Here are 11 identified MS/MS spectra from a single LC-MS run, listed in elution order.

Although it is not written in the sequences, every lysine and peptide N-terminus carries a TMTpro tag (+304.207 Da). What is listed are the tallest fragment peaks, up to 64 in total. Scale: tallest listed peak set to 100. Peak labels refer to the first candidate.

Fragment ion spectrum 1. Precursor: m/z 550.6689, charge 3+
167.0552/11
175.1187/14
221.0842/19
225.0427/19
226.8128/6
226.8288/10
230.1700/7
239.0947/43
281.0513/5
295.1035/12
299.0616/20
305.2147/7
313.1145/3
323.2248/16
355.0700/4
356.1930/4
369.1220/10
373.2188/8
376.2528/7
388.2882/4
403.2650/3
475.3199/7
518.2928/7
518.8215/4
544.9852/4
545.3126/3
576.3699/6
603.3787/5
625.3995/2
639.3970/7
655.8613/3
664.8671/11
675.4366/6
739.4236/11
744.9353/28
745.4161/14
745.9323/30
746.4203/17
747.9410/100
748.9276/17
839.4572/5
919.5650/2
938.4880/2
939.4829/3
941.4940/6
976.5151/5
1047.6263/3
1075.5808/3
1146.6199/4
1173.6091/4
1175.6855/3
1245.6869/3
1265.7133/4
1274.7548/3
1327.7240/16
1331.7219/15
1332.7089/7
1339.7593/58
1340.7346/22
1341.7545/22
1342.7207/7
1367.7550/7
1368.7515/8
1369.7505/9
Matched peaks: 175.1187 is y1 +R; 373.2188 is y3 +PT; 403.2650 is y4²⁺ +K; 919.5650 is y5 +N; 1047.6263 is y6 +Q; 1175.6855 is y7 +Q; 1274.7548 is y8 +V; 376.2528 is b1 +A; 475.3199 is b2 +V; 603.3787 is b3 +Q; 639.3970 is b6²⁺ +QNK; 356.1930 is y3-NH3; 305.2147 is cleaved tag
Best candidate: AVQQNKPTR - 90%
Order not shown by the fragments: P7-T8

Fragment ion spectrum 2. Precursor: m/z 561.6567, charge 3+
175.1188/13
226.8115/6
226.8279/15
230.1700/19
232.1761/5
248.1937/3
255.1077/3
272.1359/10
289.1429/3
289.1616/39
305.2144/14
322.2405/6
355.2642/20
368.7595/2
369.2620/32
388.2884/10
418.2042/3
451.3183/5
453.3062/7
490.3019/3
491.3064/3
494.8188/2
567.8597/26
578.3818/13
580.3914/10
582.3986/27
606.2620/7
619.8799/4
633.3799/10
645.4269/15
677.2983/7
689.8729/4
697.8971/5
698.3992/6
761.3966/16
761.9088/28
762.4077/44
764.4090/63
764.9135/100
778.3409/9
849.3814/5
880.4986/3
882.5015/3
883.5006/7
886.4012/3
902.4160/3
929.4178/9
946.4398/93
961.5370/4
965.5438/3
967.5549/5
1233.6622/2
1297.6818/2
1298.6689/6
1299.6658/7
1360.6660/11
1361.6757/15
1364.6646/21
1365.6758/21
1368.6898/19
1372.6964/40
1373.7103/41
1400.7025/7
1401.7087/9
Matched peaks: 175.1188 is y1 +R; 289.1616 is y2 +N; 418.2042 is y3 +E; 606.2620 is y5 +GM; 677.2983 is y6 +A; 849.3814 is y8 +AT; 946.4398 is y9 +P; 369.2620 is b1²⁺ +K; 453.3062 is b3²⁺ +PA; 567.8597 is b6²⁺ +TAG; 633.3799 is b7²⁺ +M; 697.8971 is b8²⁺ +E; 272.1359 is y2-NH3; 929.4178 is y9-NH3; 305.2144 is cleaved tag; 698.3992 is b8²⁺ isotope
Best candidate: KPATAGMENR - 99%
Order not shown by the fragments: none

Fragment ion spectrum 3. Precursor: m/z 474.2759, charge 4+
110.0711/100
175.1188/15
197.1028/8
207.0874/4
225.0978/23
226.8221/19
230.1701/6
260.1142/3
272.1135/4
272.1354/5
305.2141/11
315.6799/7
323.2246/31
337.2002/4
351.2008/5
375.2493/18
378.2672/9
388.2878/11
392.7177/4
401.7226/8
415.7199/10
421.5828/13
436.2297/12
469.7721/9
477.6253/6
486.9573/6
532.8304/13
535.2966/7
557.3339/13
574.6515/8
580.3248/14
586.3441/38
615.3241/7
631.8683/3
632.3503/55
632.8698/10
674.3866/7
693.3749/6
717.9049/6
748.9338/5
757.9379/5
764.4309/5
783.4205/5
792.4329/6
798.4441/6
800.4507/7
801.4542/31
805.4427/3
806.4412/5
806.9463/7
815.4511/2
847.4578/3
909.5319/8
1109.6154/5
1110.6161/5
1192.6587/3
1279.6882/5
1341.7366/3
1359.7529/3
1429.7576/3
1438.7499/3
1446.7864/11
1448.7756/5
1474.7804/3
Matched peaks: 175.1188 is y1 +R; 436.2297 is y3 +FN; 535.2966 is y4 +V; 632.3503 is y5 +P; 532.8304 is y6²⁺ +K; 632.8698 is y8²⁺ +AE; 315.6799 is b3²⁺ +HST; 351.2008 is b4²⁺ +A; 415.7199 is b5²⁺ +E; 631.8683 is b6²⁺ +K; 421.5828 is b6³⁺; 486.9573 is b8³⁺ +PV; 272.1354 is y2-NH3; 615.3241 is y5-NH3; 674.3866 is y9-H2O²⁺; 717.9049 is y10-H2O²⁺; 469.7721 is p-H2O⁴⁺; 110.0711 is H immonium; 305.2141 is cleaved tag
Best candidate: HSTAEKPVFNR - 99%
Order not shown by the fragments: H1-T3, F9-N10

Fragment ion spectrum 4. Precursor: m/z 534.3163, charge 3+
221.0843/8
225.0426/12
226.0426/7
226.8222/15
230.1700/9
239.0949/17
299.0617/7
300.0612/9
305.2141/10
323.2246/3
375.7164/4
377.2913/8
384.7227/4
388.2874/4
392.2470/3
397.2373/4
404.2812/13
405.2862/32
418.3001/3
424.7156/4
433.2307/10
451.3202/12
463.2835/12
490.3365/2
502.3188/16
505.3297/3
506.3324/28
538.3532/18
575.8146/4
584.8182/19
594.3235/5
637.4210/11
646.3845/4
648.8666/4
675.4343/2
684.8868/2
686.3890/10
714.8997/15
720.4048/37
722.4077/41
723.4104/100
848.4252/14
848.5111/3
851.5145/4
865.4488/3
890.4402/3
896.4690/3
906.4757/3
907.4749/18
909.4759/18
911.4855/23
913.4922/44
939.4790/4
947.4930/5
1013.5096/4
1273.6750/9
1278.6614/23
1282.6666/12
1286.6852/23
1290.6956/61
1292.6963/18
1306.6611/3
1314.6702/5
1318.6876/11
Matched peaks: 451.3202 is y1 +K; 538.3532 is y2 +S; 637.4210 is y3 +V; 851.5145 is y5 +DV; 392.2470 is b1 +S; 463.2835 is b2 +A; 594.3235 is b3 +M; 375.7164 is b4²⁺ +R; 865.4488 is b5 +D; 433.2307 is b5²⁺; 575.8146 is b8²⁺ +VVS; 848.4252 is b5-NH3; 424.7156 is b5-NH3²⁺; 947.4930 is b6-NH3; 305.2141 is cleaved tag
Best candidate: SAMRDVVSK - 90%
Order not shown by the fragments: none

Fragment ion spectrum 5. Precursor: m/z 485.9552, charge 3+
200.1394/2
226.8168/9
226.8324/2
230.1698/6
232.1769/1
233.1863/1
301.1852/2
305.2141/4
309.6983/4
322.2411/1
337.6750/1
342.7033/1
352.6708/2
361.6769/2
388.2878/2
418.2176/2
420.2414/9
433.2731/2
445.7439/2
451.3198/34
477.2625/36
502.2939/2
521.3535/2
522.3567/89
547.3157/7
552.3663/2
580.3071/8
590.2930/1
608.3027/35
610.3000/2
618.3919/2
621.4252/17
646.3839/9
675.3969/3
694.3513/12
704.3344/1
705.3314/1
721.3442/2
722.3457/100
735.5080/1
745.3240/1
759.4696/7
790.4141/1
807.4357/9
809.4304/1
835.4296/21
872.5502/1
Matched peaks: 451.3198 is y1 +K; 522.3567 is y2 +A; 621.4252 is y3 +V; 420.2414 is b1 +D; 477.2625 is b2 +G; 608.3027 is b3 +M; 722.3457 is b4 +N; 835.4296 is b5 +L; 590.2930 is b3-H2O; 704.3344 is b4-H2O; 580.3071 is a3; 694.3513 is a4; 807.4357 is a5; 305.2141 is cleaved tag
Best candidate: DGMNLVAK - 99%
Order not shown by the fragments: none

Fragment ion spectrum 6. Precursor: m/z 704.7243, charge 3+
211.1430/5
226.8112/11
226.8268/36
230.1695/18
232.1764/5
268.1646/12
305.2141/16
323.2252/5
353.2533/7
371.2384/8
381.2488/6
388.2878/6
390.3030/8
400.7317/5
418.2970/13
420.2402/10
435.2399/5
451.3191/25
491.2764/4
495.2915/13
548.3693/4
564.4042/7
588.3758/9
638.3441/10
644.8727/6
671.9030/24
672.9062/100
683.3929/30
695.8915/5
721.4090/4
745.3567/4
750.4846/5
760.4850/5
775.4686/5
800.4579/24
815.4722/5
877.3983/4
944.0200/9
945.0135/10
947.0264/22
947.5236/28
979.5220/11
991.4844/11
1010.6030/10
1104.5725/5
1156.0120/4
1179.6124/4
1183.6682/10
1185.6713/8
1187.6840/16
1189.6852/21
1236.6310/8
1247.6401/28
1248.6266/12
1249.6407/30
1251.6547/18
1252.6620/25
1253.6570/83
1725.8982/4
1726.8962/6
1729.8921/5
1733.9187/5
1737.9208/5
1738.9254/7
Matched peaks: 451.3191 is y1 +K; 644.8727 is y5²⁺; 420.2402 is b1 +D; 491.2764 is b2 +A; 638.3441 is b3 +F; 683.3929 is p-CH4SO³⁺; 305.2141 is cleaved tag
Best candidate: DAFWEM[Oxidation]KEK - 90%
Order not shown by the fragments: E5-E8

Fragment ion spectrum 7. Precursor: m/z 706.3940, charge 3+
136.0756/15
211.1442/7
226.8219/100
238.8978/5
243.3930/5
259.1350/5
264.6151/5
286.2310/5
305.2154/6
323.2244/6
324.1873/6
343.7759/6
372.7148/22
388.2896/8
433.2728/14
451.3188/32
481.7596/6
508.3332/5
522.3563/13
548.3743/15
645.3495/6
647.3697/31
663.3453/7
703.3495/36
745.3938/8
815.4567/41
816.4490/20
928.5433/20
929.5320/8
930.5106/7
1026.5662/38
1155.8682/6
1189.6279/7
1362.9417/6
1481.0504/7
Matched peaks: 703.3495 is y7; 1026.5662 is y10 +PLI; 1189.6279 is y11 +Y; 433.2728 is b1 +Q; 647.3697 is b3 +VD; 815.4567 is b5 +PA; 928.5433 is b6 +I; 136.0756 is Y immonium; 305.2154 is cleaved tag
Best candidate: QVDPAIYPLIGTQGQGR - 90%
Order not shown by the fragments: V2-D3, P4-A5, P8-I10, G11-R17

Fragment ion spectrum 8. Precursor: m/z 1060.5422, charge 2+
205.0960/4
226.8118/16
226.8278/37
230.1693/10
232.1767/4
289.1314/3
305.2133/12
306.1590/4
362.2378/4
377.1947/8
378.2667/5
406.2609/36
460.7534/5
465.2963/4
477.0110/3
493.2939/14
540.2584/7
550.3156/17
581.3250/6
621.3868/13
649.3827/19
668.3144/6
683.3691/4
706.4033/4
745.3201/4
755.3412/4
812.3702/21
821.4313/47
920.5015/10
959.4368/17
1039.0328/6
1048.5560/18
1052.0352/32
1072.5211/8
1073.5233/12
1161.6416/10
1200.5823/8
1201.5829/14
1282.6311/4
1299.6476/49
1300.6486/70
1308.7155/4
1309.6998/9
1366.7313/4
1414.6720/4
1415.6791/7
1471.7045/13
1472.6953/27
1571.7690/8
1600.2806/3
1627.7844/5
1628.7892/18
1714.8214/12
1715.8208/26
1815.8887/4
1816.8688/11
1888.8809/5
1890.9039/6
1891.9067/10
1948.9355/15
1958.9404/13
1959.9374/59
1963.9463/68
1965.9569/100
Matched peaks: 306.1590 is y2 +MR; 377.1947 is y3 +A; 540.2584 is y4 +Y; 668.3144 is y5 +Q; 755.3412 is y6 +S; 812.3702 is y7 +G; 959.4368 is y8 +F; 1072.5211 is y9 +L; 1200.5823 is y10 +Q; 1299.6476 is y11 +V; 1414.6720 is y12 +D; 1471.7045 is y13 +G; 1627.7844 is y15 +GV; 1714.8214 is y16 +S; 406.2609 is b1 +T; 493.2939 is b2 +S; 550.3156 is b3 +G; 649.3827 is b4 +V; 706.4033 is b5 +G; 821.4313 is b6 +D; 920.5015 is b7 +V; 1048.5560 is b8 +Q; 1161.6416 is b9 +L; 1308.7155 is b10 +F; 289.1314 is y2-NH3; 1282.6311 is y11-NH3; 378.2667 is a1; 465.2963 is a2; 621.3868 is a4; 1052.0352 is p-NH3²⁺; 305.2133 is cleaved tag; 1300.6486 is y11 isotope; 1415.6791 is y12 isotope
Best candidate: TSGVGDVQLFGSQYAMR - 99%
Order not shown by the fragments: M16-R17

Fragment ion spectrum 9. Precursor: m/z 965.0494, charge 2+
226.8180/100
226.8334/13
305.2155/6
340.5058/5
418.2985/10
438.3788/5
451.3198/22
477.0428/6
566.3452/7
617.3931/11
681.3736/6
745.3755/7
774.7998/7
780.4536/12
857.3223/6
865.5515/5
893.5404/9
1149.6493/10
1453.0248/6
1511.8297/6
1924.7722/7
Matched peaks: 451.3198 is y1 +K; 566.3452 is y2 +D; 681.3736 is y3 +D; 418.2985 is b1 +L; 617.3931 is b3 +AQ; 780.4536 is b4 +Y; 893.5404 is b5 +I; 1149.6493 is b7 +QQ; 865.5515 is a5; 305.2155 is cleaved tag
Best candidate: LAQYIQQVDDK - 99%
Order not shown by the fragments: A2-Q3

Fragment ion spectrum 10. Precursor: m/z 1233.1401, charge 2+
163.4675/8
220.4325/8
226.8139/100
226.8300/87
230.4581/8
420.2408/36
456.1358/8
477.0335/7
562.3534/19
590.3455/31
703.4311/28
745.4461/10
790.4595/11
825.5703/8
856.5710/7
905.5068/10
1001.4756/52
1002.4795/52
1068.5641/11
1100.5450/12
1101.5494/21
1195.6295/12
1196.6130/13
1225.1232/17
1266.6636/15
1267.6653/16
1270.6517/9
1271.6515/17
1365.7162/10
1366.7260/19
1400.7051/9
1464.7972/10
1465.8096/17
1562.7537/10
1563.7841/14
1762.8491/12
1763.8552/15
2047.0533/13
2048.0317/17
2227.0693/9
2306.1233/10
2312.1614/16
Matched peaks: 1001.4756 is y9; 1100.5450 is y10 +V; 1270.6517 is y12 +AV; 1762.8491 is y16; 420.2408 is b1 +D; 590.3455 is b3 +GI; 703.4311 is b4 +I; 790.4595 is b5 +S; 1195.6295 is b8 +NYQ; 1266.6636 is b9 +A; 1464.7972 is b11 +VV; 562.3534 is a3; 1002.4795 is y9 isotope; 1267.6653 is b9 isotope; 1465.8096 is b11 isotope; 1763.8552 is y16 isotope
Best candidate: DGIISNYQAVVPSTWNSGPR - 90%
Order not shown by the fragments: G2-I3, N6-Q8, P12-R20

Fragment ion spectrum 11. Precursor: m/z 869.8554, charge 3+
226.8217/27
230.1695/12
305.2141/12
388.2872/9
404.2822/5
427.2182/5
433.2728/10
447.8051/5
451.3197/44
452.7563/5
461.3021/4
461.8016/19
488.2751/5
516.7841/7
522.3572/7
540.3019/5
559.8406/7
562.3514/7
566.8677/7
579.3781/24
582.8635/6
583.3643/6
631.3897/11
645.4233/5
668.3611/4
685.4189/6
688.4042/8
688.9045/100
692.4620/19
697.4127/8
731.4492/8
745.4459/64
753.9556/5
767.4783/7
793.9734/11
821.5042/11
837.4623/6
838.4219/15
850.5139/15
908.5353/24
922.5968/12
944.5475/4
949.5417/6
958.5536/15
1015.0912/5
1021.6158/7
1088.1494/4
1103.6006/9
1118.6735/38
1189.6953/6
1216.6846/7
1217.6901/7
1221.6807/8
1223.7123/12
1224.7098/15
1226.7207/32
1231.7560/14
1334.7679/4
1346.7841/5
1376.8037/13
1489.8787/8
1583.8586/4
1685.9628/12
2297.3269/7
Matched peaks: 451.3197 is y1 +K; 579.3781 is y2 +Q; 692.4620 is y3 +L; 821.5042 is y4 +E; 908.5353 is y5 +S; 1021.6158 is y6 +L; 1118.6735 is y7 +P; 559.8406 is y7²⁺; 1231.7560 is y8 +L; 1346.7841 is y9 +D; 1685.9628 is y12 +PLE; 1088.1494 is y14²⁺ +GK; 433.2728 is b1 +Q; 922.5968 is b3 +GK; 461.8016 is b3²⁺; 566.8677 is b5²⁺ +PL; 631.3897 is b6²⁺ +E; 1376.8037 is b7 +D; 688.9045 is b7²⁺; 1489.8787 is b8 +L; 745.4459 is b8²⁺; 793.9734 is b9²⁺ +P; 850.5139 is b10²⁺ +L; 958.5536 is b12²⁺ +SE; 1015.0912 is b13²⁺ +L; 562.3514 is y2-NH3; 949.5417 is b12-H2O²⁺; 427.2182 is internal PLSE; 540.3019 is internal PLSEL; 668.3611 is internal PLSELQ; 305.2141 is cleaved tag
Best candidate: QGKPLEDLPLSELQK - 99%
Order not shown by the fragments: G2-K3, P4-L5
Another precursor seems to contribute: VLGASGDAGAIFTTNDEYAK [z=3] - 522.3572 is y2; 645.4233 is b4; 685.4189 is y3; 1103.6006 is b10; 1216.6846 is b11

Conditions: The protease used was trypsin. Which instrument? Orbitrap Fusion Lumos.